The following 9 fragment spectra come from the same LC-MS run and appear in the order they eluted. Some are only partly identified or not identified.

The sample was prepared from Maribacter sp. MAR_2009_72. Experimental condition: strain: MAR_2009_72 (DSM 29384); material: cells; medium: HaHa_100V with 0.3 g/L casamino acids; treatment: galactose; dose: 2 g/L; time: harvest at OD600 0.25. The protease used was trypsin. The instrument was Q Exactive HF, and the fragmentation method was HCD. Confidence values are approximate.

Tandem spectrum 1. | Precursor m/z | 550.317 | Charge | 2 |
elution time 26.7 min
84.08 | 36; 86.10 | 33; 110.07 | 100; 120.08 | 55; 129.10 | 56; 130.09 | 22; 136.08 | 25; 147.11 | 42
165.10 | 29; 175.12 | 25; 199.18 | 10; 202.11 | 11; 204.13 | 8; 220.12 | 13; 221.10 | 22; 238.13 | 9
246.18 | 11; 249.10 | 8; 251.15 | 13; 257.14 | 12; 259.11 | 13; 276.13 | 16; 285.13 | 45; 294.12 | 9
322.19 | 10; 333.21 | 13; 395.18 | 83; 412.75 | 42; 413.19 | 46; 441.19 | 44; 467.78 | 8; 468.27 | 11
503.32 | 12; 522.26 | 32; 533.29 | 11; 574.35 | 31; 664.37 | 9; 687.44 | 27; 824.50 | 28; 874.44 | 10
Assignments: y1 +K 147.11, y2 +V 246.18, y3 +S 333.21, y5 +GI 503.32, y6 +A 574.35, y7 +L 687.44, y8 +H 824.50, y8++ 412.75, b2 +FQ 276.13, b3 +H 413.19, y1-H2O 129.10, y1-NH3 130.09, y9-H2O++ 467.78, y9-NH3++ 468.27, b2-NH3 259.11, b3-H2O 395.18, internal HL 251.15, internal HLA 322.19, imm K-NH3 84.08, imm L/I 86.10, imm H 110.07, imm F 120.08
Match: FQHLAGISVK (high)
Formula: C51H82N14O13
Share of listed intensity explained: 68%
Termini: one end was not made by the enzyme

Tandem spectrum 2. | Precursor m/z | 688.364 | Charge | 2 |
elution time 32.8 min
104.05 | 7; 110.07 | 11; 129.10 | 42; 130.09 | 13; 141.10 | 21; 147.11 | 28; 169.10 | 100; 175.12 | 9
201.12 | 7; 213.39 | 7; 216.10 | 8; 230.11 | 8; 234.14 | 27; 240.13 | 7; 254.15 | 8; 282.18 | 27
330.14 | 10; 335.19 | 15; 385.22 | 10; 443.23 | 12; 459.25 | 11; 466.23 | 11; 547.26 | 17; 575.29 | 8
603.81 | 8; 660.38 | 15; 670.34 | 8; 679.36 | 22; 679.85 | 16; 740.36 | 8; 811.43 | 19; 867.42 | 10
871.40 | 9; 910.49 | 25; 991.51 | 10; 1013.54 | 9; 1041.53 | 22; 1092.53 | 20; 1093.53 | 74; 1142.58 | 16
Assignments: y1 +K 147.11, y2 +S 234.14, y3 +T 335.19, y4 +M 466.23, y9 991.51, b3 +VER 385.22, b7 811.43, b8 +V 910.49, b9 +M 1041.53, b10 +T 1142.58, y1-H2O 129.10, y1-NH3 130.09, a2 201.12, a9 1013.54, parent-H2O++ 679.36, parent-NH3++ 679.85, imm M 104.05
Match: VERPISEVMTSK (high)
Formula: C58H102N16O20S
Share of listed intensity explained: 42%
Termini: one end was not made by the enzyme

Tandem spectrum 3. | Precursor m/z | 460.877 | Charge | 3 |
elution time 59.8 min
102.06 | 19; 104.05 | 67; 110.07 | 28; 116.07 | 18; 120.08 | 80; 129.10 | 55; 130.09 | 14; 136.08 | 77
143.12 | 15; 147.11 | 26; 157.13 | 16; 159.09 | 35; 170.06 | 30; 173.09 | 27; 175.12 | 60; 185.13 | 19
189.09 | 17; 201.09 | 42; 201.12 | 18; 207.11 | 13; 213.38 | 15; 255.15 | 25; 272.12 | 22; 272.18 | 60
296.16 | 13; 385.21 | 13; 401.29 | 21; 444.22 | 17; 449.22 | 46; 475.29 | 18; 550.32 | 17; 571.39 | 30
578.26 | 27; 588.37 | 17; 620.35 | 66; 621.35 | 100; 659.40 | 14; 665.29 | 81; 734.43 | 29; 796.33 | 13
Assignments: y1 +R 175.12, y3 +E[Methyl]M 449.22, y4 +E 578.26, y5 +S 665.29, y6 +M 796.33, b2 +EA 201.09, b4 +IA 385.21, b3-H2O 296.16, a1 102.06, a2 173.09, internal AEA 272.12, imm M 104.05
Match: EAIAEAMSEE[Methyl]MR (fairly high)
Formula: C55H93N15O22S2
Share of listed intensity explained: 33%

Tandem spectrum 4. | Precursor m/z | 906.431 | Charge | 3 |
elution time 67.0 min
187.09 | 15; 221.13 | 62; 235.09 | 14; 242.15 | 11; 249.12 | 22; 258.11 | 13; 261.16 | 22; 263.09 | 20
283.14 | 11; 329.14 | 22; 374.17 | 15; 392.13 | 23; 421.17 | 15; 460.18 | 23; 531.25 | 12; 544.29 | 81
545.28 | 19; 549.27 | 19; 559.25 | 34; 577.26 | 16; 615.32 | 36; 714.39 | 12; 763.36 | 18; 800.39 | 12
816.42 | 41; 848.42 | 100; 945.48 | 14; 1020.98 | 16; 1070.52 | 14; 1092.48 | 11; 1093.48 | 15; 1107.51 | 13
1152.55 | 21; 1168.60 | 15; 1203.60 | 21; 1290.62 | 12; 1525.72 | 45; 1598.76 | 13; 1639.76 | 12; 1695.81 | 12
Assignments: y2 +NK 261.16, y4 +PW 544.29, y5 +A 615.32, y6 +V 714.39, y15++ 848.42, y18++ +TDE 1020.98, y19++ +V 1070.52, b2 +TF 249.12, b4 +GD 421.17, b6 +GV 577.26, y15-CH4SO++ 816.42, b5-H2O 460.18, b6-H2O 559.25, a2 221.13, a6 549.27, internal GDGV 329.14
Match: TFGDGVVTDEPPM[Oxidation]GEGFHLVAPWNK as its M+1 isotope (fairly high)
Formula: C123H178N30O38S
Share of listed intensity explained: 58%

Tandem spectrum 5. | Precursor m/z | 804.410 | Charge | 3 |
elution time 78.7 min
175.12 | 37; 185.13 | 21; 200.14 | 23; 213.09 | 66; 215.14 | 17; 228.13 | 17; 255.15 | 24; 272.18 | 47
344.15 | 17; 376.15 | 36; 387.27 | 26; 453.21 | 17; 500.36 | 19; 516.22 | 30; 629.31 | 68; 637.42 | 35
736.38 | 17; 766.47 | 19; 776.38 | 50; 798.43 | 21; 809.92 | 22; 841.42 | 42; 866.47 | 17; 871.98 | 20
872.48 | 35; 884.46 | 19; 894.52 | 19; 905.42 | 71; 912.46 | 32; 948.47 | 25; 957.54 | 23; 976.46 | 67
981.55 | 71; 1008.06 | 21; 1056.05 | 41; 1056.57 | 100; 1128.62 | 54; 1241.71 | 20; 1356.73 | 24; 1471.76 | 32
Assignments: y14++ 809.92, y15++ +I 866.47, a2 272.18
Match: WLTDYIHQFGIDGFRVDTVK as its M+1 isotope (low)

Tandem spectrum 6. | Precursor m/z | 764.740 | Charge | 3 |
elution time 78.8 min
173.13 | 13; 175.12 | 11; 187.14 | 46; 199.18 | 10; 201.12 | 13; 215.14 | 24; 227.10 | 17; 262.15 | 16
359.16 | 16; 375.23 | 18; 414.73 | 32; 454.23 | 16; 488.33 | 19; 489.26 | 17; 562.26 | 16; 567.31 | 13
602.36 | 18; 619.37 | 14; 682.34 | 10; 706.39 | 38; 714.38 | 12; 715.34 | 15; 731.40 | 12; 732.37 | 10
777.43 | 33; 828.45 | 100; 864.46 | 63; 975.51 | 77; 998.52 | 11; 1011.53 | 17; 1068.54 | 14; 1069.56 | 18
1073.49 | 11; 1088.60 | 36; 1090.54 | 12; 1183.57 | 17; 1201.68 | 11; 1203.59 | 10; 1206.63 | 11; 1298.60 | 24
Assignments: y4 489.26, y5 +I 602.36, y6 +E 731.40, y7 +P 828.45, y7++ 414.73, y8 +F 975.51, y9 +I 1088.60, y10 +I 1201.68, b5 562.26, b7 +GI 732.37, b11 1203.59, y6-NH3 714.38, b7-NH3 715.34, b10-NH3 1073.49, internal IT-CO 187.14, internal IT 215.14, internal PE 227.10, internal TEQ 359.16, internal PEIN 454.23, internal PEINI 567.31, internal PEINID 682.34
Match: GNYNLGITEQIIFPEINIDK as its M+1 isotope (fairly high)
Formula: C104H163N25O33
Share of listed intensity explained: 58%

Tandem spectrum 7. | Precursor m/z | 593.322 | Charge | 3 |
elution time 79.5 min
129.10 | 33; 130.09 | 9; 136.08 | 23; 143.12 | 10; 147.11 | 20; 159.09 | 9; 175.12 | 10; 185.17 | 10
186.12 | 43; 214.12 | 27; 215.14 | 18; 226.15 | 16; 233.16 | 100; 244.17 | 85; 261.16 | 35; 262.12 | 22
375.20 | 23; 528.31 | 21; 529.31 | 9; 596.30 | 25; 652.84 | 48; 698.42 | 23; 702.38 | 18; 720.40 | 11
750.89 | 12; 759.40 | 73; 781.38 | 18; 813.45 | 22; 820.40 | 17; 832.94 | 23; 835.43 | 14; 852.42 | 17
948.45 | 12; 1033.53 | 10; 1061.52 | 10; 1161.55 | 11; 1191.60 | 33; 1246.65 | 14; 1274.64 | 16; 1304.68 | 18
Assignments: none made
Match: no peptide assigned

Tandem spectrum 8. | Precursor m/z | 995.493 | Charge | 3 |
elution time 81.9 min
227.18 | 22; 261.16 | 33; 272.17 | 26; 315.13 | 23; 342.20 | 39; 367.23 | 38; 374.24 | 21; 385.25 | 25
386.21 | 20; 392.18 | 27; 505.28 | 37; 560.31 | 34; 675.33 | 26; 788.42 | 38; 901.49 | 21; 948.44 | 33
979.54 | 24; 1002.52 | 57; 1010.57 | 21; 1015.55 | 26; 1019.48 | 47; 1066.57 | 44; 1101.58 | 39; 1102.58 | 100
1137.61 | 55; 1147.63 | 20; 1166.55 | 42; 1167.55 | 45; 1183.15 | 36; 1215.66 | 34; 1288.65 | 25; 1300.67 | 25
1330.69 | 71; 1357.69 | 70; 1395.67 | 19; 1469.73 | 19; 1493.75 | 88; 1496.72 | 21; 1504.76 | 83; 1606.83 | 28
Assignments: y2 +NK 261.16, y3 +L 374.24, y4 +M 505.28, y8 948.44, y9 +A 1019.48, y10 +F 1166.55, b9 1002.52, b10 +V 1101.58, b14-NH3 1469.73, internal GEQ 315.13, b10 isotope 1102.58, y10 isotope 1167.55
Match: YPAILTDEVVGEQATDLFADAQEMLNK as its M+3 isotope (fairly high)
Formula: C131H205N31O46S
Share of listed intensity explained: 33%

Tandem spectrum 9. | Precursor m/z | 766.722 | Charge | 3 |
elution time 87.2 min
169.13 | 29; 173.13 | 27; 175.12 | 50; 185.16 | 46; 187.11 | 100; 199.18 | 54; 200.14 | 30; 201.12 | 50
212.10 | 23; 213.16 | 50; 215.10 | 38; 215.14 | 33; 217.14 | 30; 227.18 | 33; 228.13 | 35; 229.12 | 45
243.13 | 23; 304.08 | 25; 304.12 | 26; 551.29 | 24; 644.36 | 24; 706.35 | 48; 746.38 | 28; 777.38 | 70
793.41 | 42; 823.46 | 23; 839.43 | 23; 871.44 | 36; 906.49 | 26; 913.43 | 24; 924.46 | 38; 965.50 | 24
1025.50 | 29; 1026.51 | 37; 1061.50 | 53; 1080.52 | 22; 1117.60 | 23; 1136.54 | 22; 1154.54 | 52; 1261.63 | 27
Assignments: y6 706.35, y7 +A 777.38, y8 +F 924.46, y9 +T 1025.50, y10 +E 1154.54, b2 +DV 215.10, y10-H2O 1136.54, a2 187.11, y9 isotope 1026.51
Match: DVFGNAVDLLVETFAMEEAVK as its M+1 isotope (fairly high)
Formula: C103H161N23O34S
Share of listed intensity explained: 30%